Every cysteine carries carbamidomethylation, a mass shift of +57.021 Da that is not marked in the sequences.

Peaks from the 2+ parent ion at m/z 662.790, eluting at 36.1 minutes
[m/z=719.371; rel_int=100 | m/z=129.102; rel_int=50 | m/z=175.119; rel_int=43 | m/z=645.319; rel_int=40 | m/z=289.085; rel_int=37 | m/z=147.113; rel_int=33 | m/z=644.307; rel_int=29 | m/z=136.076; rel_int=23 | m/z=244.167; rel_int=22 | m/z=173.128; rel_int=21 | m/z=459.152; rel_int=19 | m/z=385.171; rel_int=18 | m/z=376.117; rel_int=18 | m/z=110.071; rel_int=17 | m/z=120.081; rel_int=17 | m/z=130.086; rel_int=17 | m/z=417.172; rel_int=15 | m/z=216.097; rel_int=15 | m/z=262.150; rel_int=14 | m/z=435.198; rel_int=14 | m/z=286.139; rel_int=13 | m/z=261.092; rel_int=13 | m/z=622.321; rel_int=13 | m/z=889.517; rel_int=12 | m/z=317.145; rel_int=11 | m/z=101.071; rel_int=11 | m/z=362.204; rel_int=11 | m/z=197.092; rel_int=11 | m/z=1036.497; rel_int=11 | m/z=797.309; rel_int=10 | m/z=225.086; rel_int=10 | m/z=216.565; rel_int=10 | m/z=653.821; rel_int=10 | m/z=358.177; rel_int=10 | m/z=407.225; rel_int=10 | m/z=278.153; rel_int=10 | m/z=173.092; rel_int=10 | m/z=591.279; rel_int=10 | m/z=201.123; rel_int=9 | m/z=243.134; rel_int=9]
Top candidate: [Delta:H(2)C(2)]-M[Oxidation]DSTEPPYSQK [85%]; or anything else [15%]
Bond coverage: 6 of 10
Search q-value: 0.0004
Protein match: Elongation factor 1-alpha 1 (Eef1a1, P10126)
Measured neutral mass: 1323.565 Da
Order not shown by the fragments: M1-D2, T4-E5, P7-Y8, S9-Q10
Matched peaks: y1 at 147.113, y3 at 362.204, y5 at 622.321, y6 at 719.371, y9 at 1036.497, b2 at 289.085, b3 at 376.117, y1-18 at 129.102, y1-17 at 130.086, b2-64 at 225.086, b4-18 at 459.152, a2 at 261.092, internal PPY at 358.177, Imm-Q at 101.071, Imm-Y at 136.076

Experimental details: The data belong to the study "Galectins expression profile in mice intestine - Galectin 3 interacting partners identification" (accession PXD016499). The sample originates from Mus musculus. Conditions of this sample: strain: C57BL/6; material: jejunum enterocytes. Digested with trypsin. The experiment used HCD for fragmentation.